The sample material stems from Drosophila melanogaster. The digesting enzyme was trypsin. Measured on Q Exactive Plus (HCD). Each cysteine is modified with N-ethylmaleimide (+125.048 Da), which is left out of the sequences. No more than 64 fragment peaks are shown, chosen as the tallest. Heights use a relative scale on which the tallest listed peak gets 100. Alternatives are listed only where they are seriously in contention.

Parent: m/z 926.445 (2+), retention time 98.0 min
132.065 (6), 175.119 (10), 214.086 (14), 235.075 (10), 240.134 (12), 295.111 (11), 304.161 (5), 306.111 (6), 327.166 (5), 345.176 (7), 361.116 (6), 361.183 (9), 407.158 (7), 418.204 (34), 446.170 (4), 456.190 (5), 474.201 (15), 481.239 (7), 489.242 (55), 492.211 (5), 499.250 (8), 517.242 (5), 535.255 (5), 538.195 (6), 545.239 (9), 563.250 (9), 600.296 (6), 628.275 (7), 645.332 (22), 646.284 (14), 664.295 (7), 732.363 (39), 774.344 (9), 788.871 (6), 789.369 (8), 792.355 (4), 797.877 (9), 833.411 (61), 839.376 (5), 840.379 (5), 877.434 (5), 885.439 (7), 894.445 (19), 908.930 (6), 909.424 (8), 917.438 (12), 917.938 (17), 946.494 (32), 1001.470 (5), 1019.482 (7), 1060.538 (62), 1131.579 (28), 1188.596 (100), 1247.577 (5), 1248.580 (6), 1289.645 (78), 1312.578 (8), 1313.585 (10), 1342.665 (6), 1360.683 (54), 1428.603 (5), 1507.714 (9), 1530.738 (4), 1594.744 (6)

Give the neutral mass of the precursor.
1850.875 Da, found by subtracting 1.00728 from the m/z and multiplying the difference by 2.

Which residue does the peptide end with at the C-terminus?
Arginine, written R.

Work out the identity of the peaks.
m/z 175.119: y1
m/z 304.161: y2
m/z 361.183: y3
m/z 418.204: y4
m/z 489.242: y5
m/z 645.332: y7
m/z 732.363: y8
m/z 833.411: y9
m/z 946.494: y10
m/z 1060.538: y11
m/z 1131.579: y12
m/z 1188.596: y13
m/z 1289.645: y14
m/z 1360.683: y15
m/z 1507.714: y16
m/z 1594.744: y17
m/z 797.877: y17(2+)
m/z 345.176: b4
m/z 492.211: b5
m/z 563.250: b6
m/z 664.295: b7
m/z 792.355: b9
m/z 1019.482: b11
m/z 1342.665: y15-H2O
m/z 788.871: y17-H2O(2+)
m/z 789.369: y17-NH3(2+)
m/z 240.134: b3-H2O
m/z 327.166: b4-H2O
m/z 474.201: b5-H2O
m/z 499.250: b6-CH4SO
m/z 545.239: b6-H2O
m/z 600.296: b7-CH4SO
m/z 646.284: b7-H2O
m/z 774.344: b9-H2O
m/z 1001.470: b11-H2O
m/z 535.255: a6
m/z 894.445: precursor-CH4SO(2+)
m/z 917.438: precursor-H2O(2+)
m/z 917.938: precursor-NH3(2+)
m/z 235.075: int SM[Oxidation]
m/z 306.111: int SM[Oxidation]A
m/z 407.158: int SM[Oxidation]AT

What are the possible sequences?
1. GSISM[Oxidation]ATGANLTSGVAGGER, secure, 99%

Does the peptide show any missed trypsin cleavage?
Zero missed sites.

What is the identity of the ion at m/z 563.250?
The ion observed at m/z 563.250 is b6. It represents the first 6 residues (GSISMA), charge 1+.

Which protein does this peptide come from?
Rabconnectin-3B, isoform A (Rbcn-3B, Q9W543), residues 1179 to 1198.